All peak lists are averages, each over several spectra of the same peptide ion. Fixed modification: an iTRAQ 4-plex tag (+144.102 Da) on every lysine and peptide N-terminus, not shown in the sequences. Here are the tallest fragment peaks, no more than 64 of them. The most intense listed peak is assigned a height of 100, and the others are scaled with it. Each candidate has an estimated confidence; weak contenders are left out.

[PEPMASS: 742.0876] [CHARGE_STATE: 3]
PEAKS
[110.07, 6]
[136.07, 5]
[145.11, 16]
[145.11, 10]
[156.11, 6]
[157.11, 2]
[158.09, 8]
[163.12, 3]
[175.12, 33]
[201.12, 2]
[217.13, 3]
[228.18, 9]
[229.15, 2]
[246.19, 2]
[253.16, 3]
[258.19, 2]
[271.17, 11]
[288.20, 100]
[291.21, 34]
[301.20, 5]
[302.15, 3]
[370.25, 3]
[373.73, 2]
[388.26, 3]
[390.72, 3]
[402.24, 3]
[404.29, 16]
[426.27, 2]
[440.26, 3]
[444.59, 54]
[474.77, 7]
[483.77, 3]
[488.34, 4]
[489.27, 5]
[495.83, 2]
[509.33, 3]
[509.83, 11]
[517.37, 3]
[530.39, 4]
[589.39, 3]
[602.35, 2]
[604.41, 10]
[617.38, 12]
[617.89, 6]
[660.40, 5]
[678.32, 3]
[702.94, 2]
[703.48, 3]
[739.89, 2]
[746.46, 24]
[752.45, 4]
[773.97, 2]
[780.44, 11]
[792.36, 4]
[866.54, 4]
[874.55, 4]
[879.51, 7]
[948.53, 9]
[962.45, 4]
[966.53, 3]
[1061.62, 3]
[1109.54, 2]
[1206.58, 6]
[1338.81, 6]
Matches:
  IKTDKPFGINGSMDLR	0.99
Formula: C90[13C]9H166N25[15N]3O27S
Matched intensity: 47%
Backbone bonds with an ion: 11 of 15
Protein match: Photosystem II 10 kDa polypeptide, chloroplastic (PSBR, P27202)
Order not shown by the fragments: T3-D4, G11-D14
Fragment assignments:
y1 175.12
y2 288.20
y6 678.32
y7 792.36
y9 962.45
y10 1109.54
y11 1206.58
y12^2 739.89
b1 258.19
b2 530.39
b4 746.46
b4^2 373.73
b5^2 509.83
b8^2 660.40
b10^2 773.97
y1-H2O 157.11
y1-NH3 158.09
y2-NH3 271.17
y5-H2O^2 302.15
internal KP 370.25
internal KTD 489.27
whole tag 145.11

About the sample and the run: The sample analysed here came from Arabidopsis thaliana. MS/MS fragmentation: HCD.